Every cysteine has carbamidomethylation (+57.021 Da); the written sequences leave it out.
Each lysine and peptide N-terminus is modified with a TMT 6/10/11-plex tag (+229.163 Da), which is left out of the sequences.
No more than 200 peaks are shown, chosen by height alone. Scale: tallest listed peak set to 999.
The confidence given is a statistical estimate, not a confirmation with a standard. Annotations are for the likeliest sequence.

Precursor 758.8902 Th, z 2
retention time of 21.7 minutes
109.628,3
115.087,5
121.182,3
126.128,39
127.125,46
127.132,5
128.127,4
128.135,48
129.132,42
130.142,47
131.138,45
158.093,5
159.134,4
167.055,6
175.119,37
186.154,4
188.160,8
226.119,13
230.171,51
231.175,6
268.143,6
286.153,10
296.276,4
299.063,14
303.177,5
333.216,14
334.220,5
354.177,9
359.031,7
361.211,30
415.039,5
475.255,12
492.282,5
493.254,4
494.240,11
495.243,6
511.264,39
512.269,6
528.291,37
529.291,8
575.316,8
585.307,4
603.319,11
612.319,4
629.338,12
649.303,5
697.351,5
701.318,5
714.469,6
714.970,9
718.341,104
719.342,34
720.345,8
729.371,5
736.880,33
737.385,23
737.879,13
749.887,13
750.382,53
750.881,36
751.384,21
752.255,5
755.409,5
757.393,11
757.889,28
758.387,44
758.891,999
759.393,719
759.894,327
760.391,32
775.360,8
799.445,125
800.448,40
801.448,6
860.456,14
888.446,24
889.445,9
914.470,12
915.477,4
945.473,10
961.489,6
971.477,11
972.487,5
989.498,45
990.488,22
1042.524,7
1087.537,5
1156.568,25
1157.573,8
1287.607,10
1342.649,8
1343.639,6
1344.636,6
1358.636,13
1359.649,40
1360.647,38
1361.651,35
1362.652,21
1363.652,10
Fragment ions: 175.119 [y1], 303.177 [y2], 528.291 [y4], 629.338 [y5], 799.445 [y7], 914.470 [y8], 1042.524 [y9], 1156.568 [y10], 361.211 [b1], 475.255 [b2], 603.319 [b3], 718.341 [b4], 775.360 [b5], 888.446 [b6], 989.498 [b7], 1342.649 [b10], 158.093 [y1-NH3], 286.153 [y2-NH3], 511.264 [y4-NH3], 612.319 [y5-NH3], 585.307 [b3-H2O], 701.318 [b4-NH3], 971.477 [b7-H2O], 333.216 [a1], 575.316 [a3], 860.456 [a6], 749.887 [prec-H2O^2+], 750.382 [prec-NH3^2+], 758.891 [prec^2+], 226.119 [int PQ], 354.177 [int PQQ], 230.171 [tag ion], 126.128 [reporter ion], 127.125 [reporter ion], 127.132 [reporter ion], 128.127 [reporter ion], 128.135 [reporter ion], 129.132 [reporter ion], 130.142 [reporter ion], 131.138 [reporter ion], 231.175 [tag ion isotope], 334.220 [a1 isotope], 512.269 [y4-NH3 isotope], 529.291 [y4 isotope], 719.342 [b4 isotope], 720.345 [b4 2nd isotope], 750.881 [prec-NH3^2+ isotope], 751.384 [prec-NH3^2+ 2nd isotope], 759.393 [prec^2+ isotope], 759.894 [prec^2+ 2nd isotope], 760.391 [prec^2+ 3rd isotope], 800.448 [y7 isotope], 801.448 [y7 2nd isotope], 889.445 [b6 isotope], 915.477 [y8 isotope], 972.487 [b7-H2O isotope], 1157.573 [y10 isotope]
Top hit: MNQDGLTPQQR
Est. probability: 99%
Monoisotopic mass: 1515.7667 Da
Precursor error: -0.5 ppm
Bonds covered: 9 of 10

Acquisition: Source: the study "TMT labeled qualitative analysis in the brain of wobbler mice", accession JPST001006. The sample is from Mus musculus. Conditions of this sample: material: brain; tmt mix: wobbler and wild type; fraction: 5. Peptides were generated by digestion with trypsin. Data acquired on Q Exactive.